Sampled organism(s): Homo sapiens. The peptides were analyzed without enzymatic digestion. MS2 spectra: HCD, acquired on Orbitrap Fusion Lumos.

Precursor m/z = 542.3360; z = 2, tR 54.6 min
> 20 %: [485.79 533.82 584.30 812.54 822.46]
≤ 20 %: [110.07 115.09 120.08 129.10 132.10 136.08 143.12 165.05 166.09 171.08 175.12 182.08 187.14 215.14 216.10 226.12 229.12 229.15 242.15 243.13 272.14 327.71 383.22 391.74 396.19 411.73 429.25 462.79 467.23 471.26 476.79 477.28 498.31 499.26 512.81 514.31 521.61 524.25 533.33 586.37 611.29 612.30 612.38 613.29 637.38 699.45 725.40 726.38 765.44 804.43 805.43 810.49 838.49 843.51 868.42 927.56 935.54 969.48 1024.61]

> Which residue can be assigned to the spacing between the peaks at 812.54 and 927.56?
With a residue mass of 115.03, aspartate (D) matches the gap of 115.02.

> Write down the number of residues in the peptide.
9 residues.

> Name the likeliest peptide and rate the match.
RDLIRQGIL - 0.99

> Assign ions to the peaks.
* 533.82 = prec-NH3 2+
* 812.54 = y7
* 822.46 = b7-NH3
* 927.56 = y8
* 476.79 = b8 2+
* 272.14 = b2
* 411.73 = b7-NH3 2+
* 935.54 = b8-NH3
* 132.10 = y1
* 327.71 = b5 2+
* 699.45 = y6
* 383.22 = b6-NH3 2+
* 498.31 = b4
* 533.33 = prec-H2O 2+
* 637.38 = b5-NH3
* 765.44 = b6-NH3
* 391.74 = b6 2+
* 586.37 = y5

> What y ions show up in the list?
y1, y5, y6, y7 and y8.